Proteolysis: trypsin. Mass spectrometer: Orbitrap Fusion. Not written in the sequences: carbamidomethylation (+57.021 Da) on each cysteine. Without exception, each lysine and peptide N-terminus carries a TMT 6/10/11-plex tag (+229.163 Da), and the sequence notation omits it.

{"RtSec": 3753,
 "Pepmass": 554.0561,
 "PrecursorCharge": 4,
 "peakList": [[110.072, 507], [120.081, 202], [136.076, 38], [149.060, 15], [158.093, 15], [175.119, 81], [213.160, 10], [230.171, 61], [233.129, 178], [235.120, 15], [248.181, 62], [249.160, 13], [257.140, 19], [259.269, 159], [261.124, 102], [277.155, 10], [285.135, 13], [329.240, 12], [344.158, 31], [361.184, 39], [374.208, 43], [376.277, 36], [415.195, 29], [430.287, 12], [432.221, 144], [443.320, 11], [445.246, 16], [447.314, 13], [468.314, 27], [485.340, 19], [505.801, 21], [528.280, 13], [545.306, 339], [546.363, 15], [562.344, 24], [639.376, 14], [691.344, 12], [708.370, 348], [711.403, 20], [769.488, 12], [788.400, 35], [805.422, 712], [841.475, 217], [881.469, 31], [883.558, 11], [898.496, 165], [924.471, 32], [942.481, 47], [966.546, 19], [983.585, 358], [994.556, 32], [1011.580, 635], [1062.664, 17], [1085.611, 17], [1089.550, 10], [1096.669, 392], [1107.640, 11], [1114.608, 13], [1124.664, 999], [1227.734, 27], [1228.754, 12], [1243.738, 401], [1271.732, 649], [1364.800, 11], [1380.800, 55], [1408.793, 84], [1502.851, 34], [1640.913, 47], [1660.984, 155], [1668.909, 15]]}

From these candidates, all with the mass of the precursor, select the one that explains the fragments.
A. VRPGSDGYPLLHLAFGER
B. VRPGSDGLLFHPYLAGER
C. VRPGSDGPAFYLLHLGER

Choose B, VRPGSDGLLFHPYLAGER. The number of matched b and y ions is 6 for A, 17 for B and 6 for C.

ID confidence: 99%
Annotation: 175.119: y1, 361.184: y3, 432.221: y4, 545.306: y5, 708.370: y6, 805.422: y7, 942.481: y8, 1089.550: y9, 329.240: b1, 485.340: b2, 841.475: b6, 898.496: b7, 1011.580: b8, 1124.664: b9, 1271.732: b10, 1408.793: b11, 1668.909: b13, 158.093: y1-NH3, 344.158: y3-NH3, 415.195: y4-NH3, 528.280: y5-NH3, 691.344: y6-NH3, 788.400: y7-NH3, 924.471: y8-H2O, 468.314: b2-NH3, 881.469: b7-NH3, 994.556: b8-NH3, 1107.640: b9-NH3, 983.585: a8, 1096.669: a9, 1243.738: a10, 1380.800: a11, 1640.913: a13, 233.129: int(PY-CO), 235.120: int(HP), 249.160: int(YL-CO), 257.140: int(FH-CO), 261.124: int(PY), 277.155: int(YL), 285.135: int(FH), 374.208: int(PYL), 445.246: int(PYLA), 110.072: H immonium, 120.081: F immonium, 136.076: Y immonium, 230.171: cleaved tag